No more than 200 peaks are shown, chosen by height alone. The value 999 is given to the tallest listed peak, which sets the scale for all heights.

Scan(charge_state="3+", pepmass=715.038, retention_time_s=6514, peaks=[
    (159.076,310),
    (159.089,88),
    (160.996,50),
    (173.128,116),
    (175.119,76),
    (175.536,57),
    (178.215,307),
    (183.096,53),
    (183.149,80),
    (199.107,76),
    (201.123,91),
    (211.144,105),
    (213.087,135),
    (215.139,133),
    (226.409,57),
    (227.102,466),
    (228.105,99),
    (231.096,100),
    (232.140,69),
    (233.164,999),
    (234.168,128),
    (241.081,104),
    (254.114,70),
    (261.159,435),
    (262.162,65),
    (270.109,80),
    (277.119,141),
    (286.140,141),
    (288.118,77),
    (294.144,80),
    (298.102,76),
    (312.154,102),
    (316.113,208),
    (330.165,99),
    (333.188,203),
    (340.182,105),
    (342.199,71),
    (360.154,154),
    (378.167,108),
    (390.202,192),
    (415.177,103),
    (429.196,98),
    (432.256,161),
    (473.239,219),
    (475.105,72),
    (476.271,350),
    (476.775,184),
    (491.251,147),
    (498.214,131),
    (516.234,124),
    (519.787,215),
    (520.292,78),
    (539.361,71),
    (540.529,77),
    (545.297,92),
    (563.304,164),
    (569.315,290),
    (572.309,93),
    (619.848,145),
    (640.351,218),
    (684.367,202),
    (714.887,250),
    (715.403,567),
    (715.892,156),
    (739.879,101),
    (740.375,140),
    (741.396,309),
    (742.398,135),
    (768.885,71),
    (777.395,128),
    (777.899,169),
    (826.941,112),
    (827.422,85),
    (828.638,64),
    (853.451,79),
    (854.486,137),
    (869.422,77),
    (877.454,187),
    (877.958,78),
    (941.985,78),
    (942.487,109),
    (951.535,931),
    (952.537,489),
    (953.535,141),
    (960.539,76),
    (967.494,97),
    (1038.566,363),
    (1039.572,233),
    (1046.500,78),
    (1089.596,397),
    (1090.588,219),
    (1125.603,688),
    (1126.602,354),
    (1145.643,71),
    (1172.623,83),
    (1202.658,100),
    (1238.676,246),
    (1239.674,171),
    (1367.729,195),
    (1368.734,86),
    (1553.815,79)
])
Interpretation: LFETVE[Carbamidomethyl]ELSSPLTAHVTGR
Posterior probability: 90%
Modifications: carbamidomethylation on E6 | Molecular formula: C94H151N25O32 | Calculated monoisotopic mass: 2142.0957 Da | Backbone bonds with an ion: 17 of 18 | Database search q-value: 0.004 | Protein's organism: Homo sapiens | Precursor neutral mass: 2142.092 Da
Assigned peaks: y1 (175.12); y2 (232.14); y3 (333.19); y4 (432.26); y5 (569.32); y6 (640.35); y7 (741.40); y8 (854.49); y9 (951.54); y9²⁺ (476.27); y10 (1038.57); y10²⁺ (519.79); y11 (1125.60); y11²⁺ (563.30); y12 (1238.68); y12²⁺ (619.85); y13 (1367.73); y13²⁺ (684.37); y14²⁺ (777.40); y15²⁺ (826.94); y16²⁺ (877.45); y17²⁺ (941.99); b2 (261.16); b3 (390.20); b4 (491.25); y14-NH3²⁺ (768.89); b4-H2O (473.24); b5-H2O (572.31); a2 (233.16); int TG (159.08); int TV-CO (173.13); int PL-CO (183.15); int TV (201.12); int PL (211.14); int ET-H2O (213.09); int LT (215.14); int ET (231.10); int FE (277.12); int VE[Carbamidomethyl] (286.14); int E[Carbamidomethyl]E-CO (288.12); int E[Carbamidomethyl]E-H2O (298.10); int ETV-H2O (312.15); int E[Carbamidomethyl]E (316.11); int ETV (330.17); int FET-H2O (360.15); int FET (378.17); int E[Carbamidomethyl]EL (429.20); int ETVE[Carbamidomethyl] (516.23); a2 13C (234.17); b2 13C (262.16); y9²⁺ 13C (476.78); y10²⁺ 13C (520.29); y7 13C (742.40); y14²⁺ 13C (777.90); y16²⁺ 13C (877.96); y17²⁺ 13C (942.49); y9 13C (952.54); y9 13C2 (953.54); y10 13C (1039.57); y11 13C (1126.60); y12 13C (1239.67); y13 13C (1368.73)

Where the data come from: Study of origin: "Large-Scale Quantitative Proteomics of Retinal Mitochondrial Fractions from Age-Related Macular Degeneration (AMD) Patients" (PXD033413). The sample was sourced from Homo sapiens. Sample conditions: material: retinal pigment epithelium, organelle-enriched fraction; clinical group: early AMD (Minnesota Grading System stage 2). Protease used: trypsin. The peptides were measured on Orbitrap Fusion Lumos.